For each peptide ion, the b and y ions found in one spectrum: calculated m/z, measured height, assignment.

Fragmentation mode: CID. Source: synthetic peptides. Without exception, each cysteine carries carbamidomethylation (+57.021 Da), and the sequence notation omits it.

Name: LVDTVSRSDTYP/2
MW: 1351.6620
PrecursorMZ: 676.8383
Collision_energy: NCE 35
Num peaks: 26
213.160 1 b2+
279.134 9 y2+
328.187 2 b3+
380.182 1 y3+
386.222 1 b7++
413.190 1 y7++
429.234 2 b4+
487.251 1 b9++
495.209 2 y4+
513.249 2 y9++
528.303 9 b5+
537.775 6 b10++
582.241 2 y5+
615.335 2 b6+
619.307 56 b11++
738.342 3 y6+
771.436 5 b7+
825.374 18 y7+
858.468 3 b8+
924.442 2 y8+
973.495 7 b9+
1025.490 4 y9+
1074.543 28 b10+
1140.517 8 y10+
1237.606 100 b11+
1239.585 4 y11+

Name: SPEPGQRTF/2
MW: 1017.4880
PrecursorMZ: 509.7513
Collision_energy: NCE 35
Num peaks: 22
166.086 3 y1+
185.092 12 b2+
267.134 3 y2+
276.150 1 y4++
304.661 3 y5++
314.135 33 b3+
353.188 11 y6++
376.688 1 b7++
411.187 1 b4+
417.709 4 y7++
423.235 8 y3+
427.212 9 b8++
466.235 10 y8++
468.209 1 b5+
551.294 2 y4+
596.267 1 b6+
608.315 7 y5+
705.368 100 y6+
752.369 2 b7+
834.410 10 y7+
853.416 1 b8+
931.463 1 y8+

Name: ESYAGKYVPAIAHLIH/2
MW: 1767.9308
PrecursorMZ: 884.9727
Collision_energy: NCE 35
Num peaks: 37
269.161 3 y2+
380.145 2 b3+
382.245 5 y3+
436.261 3 y8++
451.182 3 b4+
498.245 11 b9++
508.204 3 b5+
519.304 15 y4+
567.327 1 y10++
590.306 11 b11++
590.341 11 y5+
631.374 3 y11++
636.299 9 b6+
659.885 2 y12++
694.354 42 b13++
695.404 8 y13++
703.425 5 y6+
750.896 77 b14++
774.462 3 y7+
776.935 12 y14++
799.362 19 b7+
807.438 100 b15++
820.451 13 y15++
871.515 53 y8+
898.430 22 b8+
970.583 23 y9+
995.483 5 b9+
1066.520 4 b10+
1133.647 34 y10+
1179.604 13 b11+
1250.642 12 b12+
1261.742 3 y11+
1318.763 6 y12+
1387.700 4 b13+
1389.800 1 y13+
1500.785 8 b14+
1613.869 14 b15+

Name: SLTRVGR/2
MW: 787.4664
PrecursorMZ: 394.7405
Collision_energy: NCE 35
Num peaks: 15
175.119 100 y1+
201.123 61 b2+
232.140 33 y2+
244.159 17 y4++
279.174 10 b5++
294.682 62 y5++
302.171 19 b3+
331.209 97 y3+
351.224 35 y6++
458.272 44 b4+
487.310 6 y4+
557.341 15 b5+
588.358 55 y5+
614.362 68 b6+
701.442 2 y6+

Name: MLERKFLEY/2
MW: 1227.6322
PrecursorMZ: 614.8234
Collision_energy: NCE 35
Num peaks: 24
182.081 3 y1+
245.132 13 b2+
265.641 1 b4++
311.124 6 y2+
329.689 1 b5++
350.189 1 y5++
374.174 7 b3+
403.223 5 b6++
424.208 4 y3+
428.240 9 y6++
459.765 16 b7++
492.761 13 y7++
524.286 100 b8++
530.276 12 b4+
549.303 13 y8++
571.276 4 y4+
658.370 29 b5+
699.371 5 y5+
805.439 33 b6+
855.472 24 y6+
918.523 69 b7+
984.515 19 y7+
1047.566 8 b8+
1097.599 6 y8+

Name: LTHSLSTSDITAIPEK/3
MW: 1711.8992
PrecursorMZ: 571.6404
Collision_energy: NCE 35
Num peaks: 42
187.108 1 y3++
215.139 1 b2+
276.155 1 y2+
320.177 1 b6++
329.692 7 y6++
352.198 2 b3+
370.701 1 b7++
373.208 47 y3+
386.234 9 y7++
414.217 2 b8++
439.230 1 b4+
443.748 2 y8++
471.730 24 b9++
486.292 36 y4+
487.264 10 y9++
528.272 44 b10++
537.787 2 y10++
552.314 8 b5+
557.329 51 y5+
578.796 1 b11++
581.304 1 y11++
614.314 12 b12++
637.846 1 y12++
639.346 2 b6+
658.377 100 y6+
670.856 27 b13++
681.362 1 y13++
719.383 2 b14++
740.394 3 b7+
749.891 1 y14++
771.461 11 y7+
783.904 3 b15++
800.415 1 y15++
827.426 3 b8+
886.488 4 y8+
942.453 24 b9+
973.520 1 y9+
1055.537 5 b10+
1074.568 1 y10+
1156.584 1 b11+
1227.622 2 b12+
1340.706 1 b13+

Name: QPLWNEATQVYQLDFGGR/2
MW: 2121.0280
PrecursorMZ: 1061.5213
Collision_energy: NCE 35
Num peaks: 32
339.203 1 b3+
436.230 40 y4+
525.282 2 b4+
551.257 34 y5+
639.325 1 b5+
642.323 1 y11++
664.341 33 y6+
742.362 1 y13++
768.367 2 b6+
792.400 43 y7+
799.384 1 y14++
839.405 3 b7+
940.452 5 b8+
948.966 5 y16++
955.463 100 y8+
1054.532 38 y9+
1068.511 1 b9+
1167.579 7 b10+
1182.590 29 y10+
1283.638 38 y11+
1330.643 3 b11+
1354.675 29 y12+
1458.701 3 b12+
1483.718 15 y13+
1571.785 4 b13+
1597.760 17 y14+
1686.812 4 b14+
1783.840 5 y15+
1833.881 2 b15+
1890.902 1 b16+
1896.924 2 y16+
1947.924 1 b17+

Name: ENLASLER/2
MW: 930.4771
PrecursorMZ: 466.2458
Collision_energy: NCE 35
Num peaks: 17
175.119 8 y1+
244.093 6 b2+
252.642 1 y4++
288.161 1 y5++
304.162 27 y2+
344.703 8 y6++
357.177 7 b3+
401.725 2 y7++
417.246 39 y3+
428.214 6 b4+
504.278 100 y4+
515.246 2 b5+
575.315 49 y5+
628.330 1 b6+
688.399 14 y6+
757.373 1 b7+
802.442 1 y7+

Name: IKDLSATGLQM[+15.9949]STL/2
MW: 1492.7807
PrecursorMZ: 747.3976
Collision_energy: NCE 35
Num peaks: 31
233.150 2 y2+
242.186 2 b2+
320.182 1 y3+
357.213 3 b3+
365.211 1 b7++
450.263 1 b9++
467.217 7 y4+
470.297 10 b4+
514.293 1 b10++
557.329 12 b5+
587.810 3 b11++
595.276 16 y5+
628.366 33 b6+
631.326 6 b12++
681.850 15 b13++
690.856 7 y13++
708.360 6 y6+
729.414 100 b7+
765.381 11 y7+
786.436 6 b8+
866.429 31 y8+
899.520 26 b9+
937.466 15 y9+
1024.498 19 y10+
1027.578 18 b10+
1137.582 3 y11+
1174.614 9 b11+
1252.609 6 y12+
1261.646 4 b12+
1362.693 1 b13+
1380.704 1 y13+

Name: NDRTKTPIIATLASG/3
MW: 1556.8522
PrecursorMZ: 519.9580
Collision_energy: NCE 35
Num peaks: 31
163.071 4 y2+
230.077 1 b2+
234.108 1 y3+
244.117 1 b4++
308.164 1 b5++
347.193 1 y4+
358.688 2 b6++
386.178 1 b3+
407.214 5 b7++
448.240 2 y5+
487.226 1 b4+
520.298 1 b9++
536.324 1 y11++
555.817 3 b10++
586.848 1 y12++
606.341 5 b11++
615.321 3 b5+
632.361 1 y7+
662.883 20 b12++
664.898 1 y13++
698.401 100 b13++
716.369 2 b6+
722.412 1 y14++
741.917 12 b14++
745.445 1 y8+
813.421 2 b7+
842.498 1 y9+
926.505 1 b8+
943.546 1 y10+
1071.641 1 y11+
1110.627 1 b10+

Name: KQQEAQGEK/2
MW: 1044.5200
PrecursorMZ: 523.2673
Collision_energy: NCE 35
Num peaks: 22
231.121 1 y4++
257.635 1 b4++
266.640 1 y5++
276.155 1 y2+
293.153 1 b5++
331.161 1 y6++
333.177 13 y3+
357.182 5 b6++
385.219 8 b3+
395.190 1 y7++
450.215 1 b8++
459.220 2 y8++
461.235 1 y4+
514.262 100 b4+
532.273 13 y5+
585.299 1 b5+
661.315 27 y6+
713.358 8 b6+
770.379 1 b7+
789.374 1 y7+
899.422 2 b8+
917.432 4 y8+

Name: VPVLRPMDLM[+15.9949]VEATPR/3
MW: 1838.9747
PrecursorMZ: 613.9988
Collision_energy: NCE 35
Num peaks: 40
175.119 1 y1+
187.113 1 y3++
197.128 4 b2+
272.172 3 y2+
283.195 1 b5++
287.153 1 y5++
296.197 2 b3+
336.687 4 y6++
373.219 6 y3+
397.241 2 b7++
409.281 1 b4+
410.205 6 y7++
444.257 21 y4+
454.755 5 b8++
466.747 7 y8++
511.297 3 b9++
524.261 3 y9++
565.382 9 b5+
573.299 35 y5+
584.815 68 b10++
589.781 5 y10++
634.349 13 b11++
638.307 10 y11++
662.435 1 b6+
672.367 31 y6+
698.870 9 b12++
716.358 15 y12++
734.389 6 b13++
772.900 38 y13++
793.475 2 b7+
819.403 8 y7+
822.434 100 y14++
833.439 3 b15++
870.960 39 y15++
908.502 4 b8+
932.487 5 y8+
1021.586 4 b9+
1047.514 1 y9+
1168.622 2 b10+
1267.690 1 b11+